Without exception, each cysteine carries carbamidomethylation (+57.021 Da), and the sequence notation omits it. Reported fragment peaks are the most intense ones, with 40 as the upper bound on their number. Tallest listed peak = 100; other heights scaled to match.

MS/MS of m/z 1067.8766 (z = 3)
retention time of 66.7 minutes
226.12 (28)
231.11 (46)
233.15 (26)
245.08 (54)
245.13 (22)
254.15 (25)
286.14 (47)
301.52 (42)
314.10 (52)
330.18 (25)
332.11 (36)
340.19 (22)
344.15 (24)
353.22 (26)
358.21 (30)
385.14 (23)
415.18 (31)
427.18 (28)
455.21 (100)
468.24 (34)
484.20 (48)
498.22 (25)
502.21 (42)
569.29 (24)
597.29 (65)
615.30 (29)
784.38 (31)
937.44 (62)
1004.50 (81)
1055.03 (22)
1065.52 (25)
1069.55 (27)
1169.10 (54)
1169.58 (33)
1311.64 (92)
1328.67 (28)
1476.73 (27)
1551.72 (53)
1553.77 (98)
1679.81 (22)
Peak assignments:
| m/z | ion |
|---|---|
| 233.15 | y2 |
| 286.14 | b3 |
| 314.10 | int. DES-18 |
| 332.11 | int. DES |
| 340.19 | int. PIE |
| 344.15 | int. VDE |
| 358.21 | int. PFL |
| 415.18 | b4 |
| 455.21 | int. PIED |
| 484.20 | b5-18 |
| 502.21 | b5 |
| 597.29 | b6-18 |
| 615.30 | b6 |
| 1311.64 | b23^2 |
| 1476.73 | b26-17^2 |
| 1551.72 | b14 |
| 1679.81 | b15 |
Top hit: AVDESIPQPERDVDKPFLMPIEDVFTIT (0.90)
Molecular formula: C144H225N33O47S
Calculated mass: 3200.5951 Da
Error: +4.0 ppm
Cleavages seen: 8 of 27
Source protein: Elongation factor Tu (tuf, A0ABY6ICY7)
Measured neutral mass: 3200.608 Da
Specificity: one end was not made by the enzyme
Order not shown by the fragments: A1-D3, P7-D14, P16-D23, V24-T26, I27-T28

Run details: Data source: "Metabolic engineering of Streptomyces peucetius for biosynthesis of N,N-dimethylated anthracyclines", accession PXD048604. Sample species: Streptomyces peucetius subsp. caesius. Peptides were generated by digestion with trypsin. Mass spectrometer Q Exactive HF, fragmentation HCD.